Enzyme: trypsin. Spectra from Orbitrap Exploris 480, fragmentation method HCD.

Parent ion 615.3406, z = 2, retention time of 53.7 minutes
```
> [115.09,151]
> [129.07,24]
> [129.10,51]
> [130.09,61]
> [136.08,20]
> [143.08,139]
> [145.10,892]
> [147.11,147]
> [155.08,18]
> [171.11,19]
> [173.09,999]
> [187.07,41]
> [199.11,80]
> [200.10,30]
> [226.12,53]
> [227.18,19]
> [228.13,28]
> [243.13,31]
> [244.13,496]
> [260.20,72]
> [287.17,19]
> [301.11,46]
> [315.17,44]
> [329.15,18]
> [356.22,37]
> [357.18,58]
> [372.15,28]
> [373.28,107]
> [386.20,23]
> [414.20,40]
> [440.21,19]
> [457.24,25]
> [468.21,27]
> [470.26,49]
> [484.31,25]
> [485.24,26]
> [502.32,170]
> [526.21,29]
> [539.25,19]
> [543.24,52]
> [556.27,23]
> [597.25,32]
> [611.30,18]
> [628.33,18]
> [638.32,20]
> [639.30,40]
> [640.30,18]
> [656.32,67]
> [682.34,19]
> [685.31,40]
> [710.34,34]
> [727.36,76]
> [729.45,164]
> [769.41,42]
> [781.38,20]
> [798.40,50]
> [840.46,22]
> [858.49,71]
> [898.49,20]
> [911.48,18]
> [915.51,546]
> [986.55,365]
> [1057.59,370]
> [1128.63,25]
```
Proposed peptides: {"TAAAGENIELIK": "99%"}
Modifications: none
Monoisotopic mass: 1228.6663 Da
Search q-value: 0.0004
Neutral mass: 1228.667 Da
Stretches of unproven order: N7-I8
Ions assigned:
115.09  internal AA-CO
129.07  internal AG
129.10  y1-H2O
130.09  y1-NH3
143.08  internal AA
145.10  a2
147.11  y1
155.08  b2-H2O
173.09  b2
187.07  internal GE
200.10  internal AAG
226.12  b3-H2O
227.18  internal LI
228.13  internal NI
243.13  internal IE
244.13  b3
260.20  y2
287.17  a4
301.11  internal GEN
315.17  b4
329.15  internal AAGE
356.22  internal IEL
357.18  internal ENI
372.15  internal AGEN
373.28  y3
414.20  internal GENI
470.26  internal NIEL
484.31  y4-H2O
502.32  y4
729.45  y6
858.49  y7
898.49  y8-NH3
915.51  y8
986.55  y9
1057.59  y10
1128.63  y11